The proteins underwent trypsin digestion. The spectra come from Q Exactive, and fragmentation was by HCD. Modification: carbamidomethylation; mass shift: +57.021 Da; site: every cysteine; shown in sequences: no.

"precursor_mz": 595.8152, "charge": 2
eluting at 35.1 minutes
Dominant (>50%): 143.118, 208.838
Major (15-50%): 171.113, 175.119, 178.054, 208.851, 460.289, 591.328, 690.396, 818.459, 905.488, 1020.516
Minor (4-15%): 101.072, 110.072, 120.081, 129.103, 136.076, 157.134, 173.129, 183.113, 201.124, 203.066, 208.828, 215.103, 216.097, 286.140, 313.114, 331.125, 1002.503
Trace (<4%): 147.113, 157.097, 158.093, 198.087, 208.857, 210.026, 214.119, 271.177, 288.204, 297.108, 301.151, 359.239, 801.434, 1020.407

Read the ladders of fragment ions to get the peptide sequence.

Charge 2+ and m/z 595.8152 put the neutral mass of the precursor at 1189.616 Da.

y ladder as read from the C-terminus, with water plus a proton (19.018) as the base:
y1 175.119: +156.101 = R
y2 288.204: +113.085 = L/I
y3 359.239: +71.035 = A
y4 460.289: +101.050 = T
y5 591.328: +131.039 = M
y6 690.396: +99.068 = V
y7 818.459: +128.063 = Q
y8 905.488: +87.029 = S
y9 1020.516: +115.028 = D
Final y -> MH+: 170.11 = a gap that may be A + V, or G + L/I (this step gives no order)

From the N-terminus, the b series, with one proton (1.007) as its origin:
b2 171.113: +170.106 = a gap that may be A + V, or G + L/I (this step gives no order)
b3 286.140: +115.027 = D

These steps get as far as [170.106]DSQVMTALR, leaving the gaps open. Read L as L or I.

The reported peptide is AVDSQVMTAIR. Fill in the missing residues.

170.106 Da is AV, whose residues add up to 170.106.
Peptide mass: 1189.613 Da (calculated).

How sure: confident
Explained peaks:
  175.119 y_1 +R
  288.204 y_2 +I
  359.239 y_3 +A
  460.289 y_4 +T
  591.328 y_5 +M
  690.396 y_6 +V
  818.459 y_7 +Q
  905.488 y_8 +S
  1020.516 y_9 +D
  171.113 b_2 +AV
  286.140 b_3 +D
  158.093 y_1-NH3
  271.177 y_2-NH3
  801.434 y_7-NH3
  1002.503 y_9-H2O
  143.118 a_2
  198.087 SQ-H2O internal
  203.066 DS internal
  215.103 VD internal
  216.097 SQ internal
  313.114 DSQ-H2O internal
  331.125 DSQ internal
  101.072 immonium Q